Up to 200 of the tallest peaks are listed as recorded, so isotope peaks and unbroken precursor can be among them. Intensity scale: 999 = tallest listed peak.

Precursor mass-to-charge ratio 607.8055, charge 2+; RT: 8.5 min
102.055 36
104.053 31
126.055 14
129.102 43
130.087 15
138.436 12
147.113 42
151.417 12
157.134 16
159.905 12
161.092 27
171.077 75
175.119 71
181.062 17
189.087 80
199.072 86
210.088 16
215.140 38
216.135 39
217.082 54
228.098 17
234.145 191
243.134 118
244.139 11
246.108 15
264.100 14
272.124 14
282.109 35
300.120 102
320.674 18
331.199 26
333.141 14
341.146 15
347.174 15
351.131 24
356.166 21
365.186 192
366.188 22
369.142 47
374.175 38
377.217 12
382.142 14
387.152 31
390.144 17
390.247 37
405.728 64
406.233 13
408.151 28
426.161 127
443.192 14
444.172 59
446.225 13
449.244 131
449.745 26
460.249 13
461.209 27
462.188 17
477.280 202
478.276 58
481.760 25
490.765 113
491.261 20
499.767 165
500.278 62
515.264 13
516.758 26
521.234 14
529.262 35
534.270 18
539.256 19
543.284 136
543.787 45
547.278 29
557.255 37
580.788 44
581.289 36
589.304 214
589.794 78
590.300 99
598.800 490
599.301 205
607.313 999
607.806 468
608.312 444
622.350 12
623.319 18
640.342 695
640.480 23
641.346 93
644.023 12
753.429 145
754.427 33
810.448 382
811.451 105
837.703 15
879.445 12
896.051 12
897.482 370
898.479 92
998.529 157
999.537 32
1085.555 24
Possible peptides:
1. ESTSGIYSSKR - confident, 99%
Precursor error: +2.1 ppm; Intensity explained: 62%; Cleavages seen: 9 of 10; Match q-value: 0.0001
Fragment matches: 640.342 y5, 598.800 precursor-H2O²⁺, 607.806 precursor²⁺, 608.312 precursor²⁺ isotope, 810.448 y7, 897.482 y8, 599.301 precursor-H2O²⁺ isotope, 477.280 y4, 499.767 y9²⁺, 998.529 y9, 753.429 y6, 543.284 y10²⁺, 449.244 y8²⁺, 490.765 y9-H2O²⁺, 811.451 y7 isotope, 300.120 b3-H2O, 641.346 y5 isotope, 898.479 y8 isotope, 199.072 b2-H2O, 189.087 a2, 175.119 y1, 405.728 y7²⁺, 444.172 b5-H2O, 217.082 b2, 543.787 y10²⁺ isotope, 216.135 int. SK, 390.247 y3, 557.255 b6-H2O, 102.055 a1, 754.427 y6 isotope, 999.537 y9 isotope, 387.152 b4-H2O, 449.745 y8²⁺ isotope, 1085.555 y10, 623.319 y5-NH3, 320.674 y5²⁺, 228.098 int. TSG-H2O, 462.188 b5, 246.108 int. TSG, 333.141 int. STSG, 460.249 y4-NH3, 406.233 y7²⁺ isotope, 377.217 y6²⁺

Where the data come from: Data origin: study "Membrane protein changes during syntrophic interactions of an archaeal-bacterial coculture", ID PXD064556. The study covers Nitratidesulfovibrio vulgaris str. Hildenborough and Methanococcus maripaludis S2. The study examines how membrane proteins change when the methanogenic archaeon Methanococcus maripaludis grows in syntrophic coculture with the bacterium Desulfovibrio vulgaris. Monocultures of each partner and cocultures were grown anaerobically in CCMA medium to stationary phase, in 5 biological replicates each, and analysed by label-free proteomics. Recorded for this sample: treatment: monoculture; material: whole cells; medium: CCMA medium, anaerobic, 37 °C; time: stationary phase. The digest was prepared with trypsin. The spectra come from Orbitrap Exploris 480, and fragmentation was by HCD.